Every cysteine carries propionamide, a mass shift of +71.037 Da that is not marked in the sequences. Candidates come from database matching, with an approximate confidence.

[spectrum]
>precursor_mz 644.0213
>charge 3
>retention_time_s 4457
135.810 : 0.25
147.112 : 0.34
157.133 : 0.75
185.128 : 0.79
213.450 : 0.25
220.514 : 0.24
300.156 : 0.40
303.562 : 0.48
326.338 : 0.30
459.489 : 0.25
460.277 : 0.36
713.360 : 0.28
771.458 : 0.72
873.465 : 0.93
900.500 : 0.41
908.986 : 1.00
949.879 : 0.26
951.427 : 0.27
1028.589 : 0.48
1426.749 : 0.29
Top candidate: IADFQDVLKEPTIALEK
Conf.: very strong, 99%
Formula: C88H144N20O28; Share of listed intensity explained: 68%; Species: Bos taurus; Residues whose order the peaks leave open: F4-L8, P11-I13, A14-E16
Explained peaks:
y1	147.11
a2	157.13
b2	185.13
b3	300.16
y4	460.28
y7	771.46
y15^2+	873.47
y8	900.50
y16^2+	908.99
y9	1028.59

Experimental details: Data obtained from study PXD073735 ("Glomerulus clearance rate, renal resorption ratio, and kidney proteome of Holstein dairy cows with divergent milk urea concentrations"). The sample is from Bos taurus. Sample conditions: strain: German Holstein; material: kidney cortex and medulla; medium: total mixed ration, 15% crude protein. Proteolysis: trypsin. Measured on Q Exactive HF.